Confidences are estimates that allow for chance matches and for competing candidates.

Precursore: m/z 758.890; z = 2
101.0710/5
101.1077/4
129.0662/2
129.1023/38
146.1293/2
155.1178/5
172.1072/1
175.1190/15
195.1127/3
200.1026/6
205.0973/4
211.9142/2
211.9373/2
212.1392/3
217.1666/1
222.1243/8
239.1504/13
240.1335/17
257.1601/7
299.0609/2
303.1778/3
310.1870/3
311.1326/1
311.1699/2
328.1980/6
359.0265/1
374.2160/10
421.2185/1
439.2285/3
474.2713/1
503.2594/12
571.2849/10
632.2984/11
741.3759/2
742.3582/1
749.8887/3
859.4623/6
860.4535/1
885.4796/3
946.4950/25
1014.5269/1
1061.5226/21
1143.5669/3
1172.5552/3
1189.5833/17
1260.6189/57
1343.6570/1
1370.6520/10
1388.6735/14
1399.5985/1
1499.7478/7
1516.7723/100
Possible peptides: {"KQAQDSVKEEAQR": "firm, 99%"}
Chemical formula: C61H105N21O24
Calculated mass: 1515.7641 Da
Taxon: Bacillus subtilis
Residues the ladder does not order: V7-K8
Peak labels: 1516.7723 precursor, 1260.6189 y11, 946.4950 y8, 1061.5226 y9, 240.1335 b2-NH3, 1189.5833 y10, 175.1190 y1, 1388.6735 y12, 239.1504 b2-H2O, 503.2594 y4, 632.2984 y5, 1370.6520 y12-H2O, 571.2849 b5, 374.2160 y3, 257.1601 b2, 328.1980 b3, 200.1026 internal QA, 859.4623 y7, 101.0710 immonium Q, 101.1077 a1, 310.1870 b3-H2O, 1172.5552 y10-NH3, 439.2285 b4-NH3, 885.4796 b8, 1143.5669 b10, 749.8887 precursor-H2O^2, 303.1778 y2, 311.1699 b3-NH3, 172.1072 internal QA-CO, 1014.5269 b9

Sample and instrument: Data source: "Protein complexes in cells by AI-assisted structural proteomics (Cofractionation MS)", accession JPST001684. Source organism: Bacillus subtilis subsp. subtilis str. 168. Experimental condition: strain: 168. For digestion, trypsin was used. Measured on Q Exactive.